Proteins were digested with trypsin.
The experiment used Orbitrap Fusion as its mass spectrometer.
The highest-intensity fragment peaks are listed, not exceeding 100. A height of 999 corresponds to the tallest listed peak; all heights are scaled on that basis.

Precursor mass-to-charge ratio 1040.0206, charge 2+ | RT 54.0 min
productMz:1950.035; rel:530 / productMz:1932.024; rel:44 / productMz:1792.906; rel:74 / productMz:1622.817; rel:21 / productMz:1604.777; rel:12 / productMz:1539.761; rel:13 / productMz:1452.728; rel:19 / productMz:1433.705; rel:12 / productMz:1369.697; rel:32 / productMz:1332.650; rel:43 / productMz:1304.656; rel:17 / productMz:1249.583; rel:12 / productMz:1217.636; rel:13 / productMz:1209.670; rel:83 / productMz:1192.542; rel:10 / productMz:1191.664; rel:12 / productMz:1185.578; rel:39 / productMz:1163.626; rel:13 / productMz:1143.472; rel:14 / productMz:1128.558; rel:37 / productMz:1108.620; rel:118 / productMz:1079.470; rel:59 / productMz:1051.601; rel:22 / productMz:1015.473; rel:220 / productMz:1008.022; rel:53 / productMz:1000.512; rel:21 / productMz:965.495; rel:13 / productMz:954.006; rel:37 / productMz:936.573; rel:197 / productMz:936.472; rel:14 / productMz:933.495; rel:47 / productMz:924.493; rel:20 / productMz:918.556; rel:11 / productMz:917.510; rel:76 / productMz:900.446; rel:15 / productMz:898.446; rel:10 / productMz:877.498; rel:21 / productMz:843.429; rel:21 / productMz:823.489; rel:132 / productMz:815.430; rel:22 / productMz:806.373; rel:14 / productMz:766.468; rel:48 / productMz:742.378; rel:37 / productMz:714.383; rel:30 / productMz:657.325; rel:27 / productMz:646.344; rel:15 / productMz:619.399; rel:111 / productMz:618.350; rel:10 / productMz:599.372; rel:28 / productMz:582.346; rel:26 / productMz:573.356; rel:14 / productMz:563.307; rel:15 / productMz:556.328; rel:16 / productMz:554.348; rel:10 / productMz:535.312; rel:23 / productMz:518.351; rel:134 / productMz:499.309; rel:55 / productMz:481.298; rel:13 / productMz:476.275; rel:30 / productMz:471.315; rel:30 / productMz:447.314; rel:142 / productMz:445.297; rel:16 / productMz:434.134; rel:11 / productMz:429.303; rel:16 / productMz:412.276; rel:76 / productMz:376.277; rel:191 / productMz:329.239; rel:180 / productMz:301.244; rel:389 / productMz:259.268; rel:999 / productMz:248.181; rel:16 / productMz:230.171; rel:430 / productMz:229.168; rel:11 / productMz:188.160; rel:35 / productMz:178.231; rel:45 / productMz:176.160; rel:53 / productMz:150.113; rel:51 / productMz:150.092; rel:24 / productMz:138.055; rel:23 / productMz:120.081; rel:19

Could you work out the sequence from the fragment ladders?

The precursor is at m/z 1040.0206, its charge is 2+, and its neutral mass is 2078.027 Da.

The y ladder begins at 19.018 (water plus a proton) and is read from the C-terminus:
y1 376.277: +357.259 = K(+229.16)
y2 447.314: +71.037 = A
y3 518.351: +71.037 = A
y4 619.399: +101.048 = T
y5 766.468: +147.069 = F
y6 823.489: +57.021 = G
y7 936.573: +113.084 = L/I
y8 1051.601: +115.028 = D
y9 1108.620: +57.019 = G
y10 1209.670: +101.050 = T
y11 1369.697: +160.027 = C(+57.02)
From the end of the y ladder to the whole peptide (MH+): 709.34 = a gap of unknown composition

Reading from the N-terminal end, the b series starts at a proton (1.007):
b1 329.239: +328.232 = V with the terminal +229.16
b2 476.275: +147.036 = M(+15.99)
b3 563.307: +87.032 = S
b ion 1143.472: +580.165 = a gap of unknown composition

b 563.307 plus y 1369.697 differs from the neutral mass plus two protons by 147.04 = M(+15.99)

The matched peptide is [+229.1629]-VM[+15.9949]SM[+15.9949]C[+57.0215]TGDLGFTAAK[+229.1629], calculated mass 2078.025 Da. The ladders do not distinguish L from I.

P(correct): 0.99
Peak labels: y1 at 376.277, y2 at 447.314, y3 at 518.351, y4 at 619.399, y5 at 766.468, y6 at 823.489, y7 at 936.573, y8 at 1051.601, y9 at 1108.620, y10 at 1209.670, y11 at 1369.697, b1 at 329.239, b2 at 476.275, b3 at 563.307, b8 at 1143.472, y2-H2O at 429.303, y7-H2O at 918.556, y10-H2O at 1191.664, y13-CH4SO at 1539.761, b2-CH4SO at 412.276, b3-CH4SO at 499.309, b4-CH4SO at 646.344, b5-CH4SO at 806.373, b8-CH4SO at 1079.470, b10-CH4SO at 1249.583, a1 at 301.244, a3 at 535.312, precursor-CH4SO++ at 1008.022, internal C[+57.0215]TGD at 434.134, imm. F at 120.081, whole tag at 230.171